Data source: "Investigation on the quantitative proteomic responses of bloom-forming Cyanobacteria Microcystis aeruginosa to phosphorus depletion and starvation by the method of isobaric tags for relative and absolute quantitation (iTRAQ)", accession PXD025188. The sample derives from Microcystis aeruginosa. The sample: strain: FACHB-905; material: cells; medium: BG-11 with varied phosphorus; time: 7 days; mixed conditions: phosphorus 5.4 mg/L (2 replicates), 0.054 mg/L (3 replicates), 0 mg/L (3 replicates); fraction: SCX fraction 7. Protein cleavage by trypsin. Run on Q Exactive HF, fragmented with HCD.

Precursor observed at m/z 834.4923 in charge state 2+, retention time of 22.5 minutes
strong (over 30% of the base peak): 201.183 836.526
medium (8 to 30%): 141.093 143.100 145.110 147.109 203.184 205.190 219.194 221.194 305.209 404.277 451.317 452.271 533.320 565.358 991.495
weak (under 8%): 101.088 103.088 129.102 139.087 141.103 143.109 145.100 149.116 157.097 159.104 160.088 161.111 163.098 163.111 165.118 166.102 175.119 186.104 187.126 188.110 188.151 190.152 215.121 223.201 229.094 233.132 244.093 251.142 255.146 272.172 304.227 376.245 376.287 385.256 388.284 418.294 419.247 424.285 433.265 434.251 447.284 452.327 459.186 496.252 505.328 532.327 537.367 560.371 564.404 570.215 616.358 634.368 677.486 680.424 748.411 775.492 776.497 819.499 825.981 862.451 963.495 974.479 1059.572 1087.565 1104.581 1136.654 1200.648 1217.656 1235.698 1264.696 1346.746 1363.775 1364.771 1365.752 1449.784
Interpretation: [iTRAQ8plex]-VETNNELLK[iTRAQ8plex]
ID confidence: secure, 99%
Other contenders: none close
Formula: C59[13C]14H126N18[15N]2O23
Calculated monoisotopic mass: 1666.9715 Da
From protein: Heat shock protein DnaJ-like (MAE_19950, B0JXJ0)
Protein positions: 252-260
Protein's organism: Microcystis aeruginosa
Annotated peaks: 305.209 (intact tag), 376.287 (a1), 404.277 (b1), 451.317 (y1), 452.271 (y5-NH3^2+), 505.328 (a2), 533.320 (b2), 564.404 (y2), 616.358 (b3-H2O), 634.368 (b3), 677.486 (y3), 748.411 (b4), 825.981 (p-NH3^2+), 862.451 (b5), 963.495 (a6), 974.479 (b6-NH3), 991.495 (b6), 1087.565 (b7-NH3), 1104.581 (b7), 1200.648 (b8-NH3), 1217.656 (b8), 1264.696 (y8)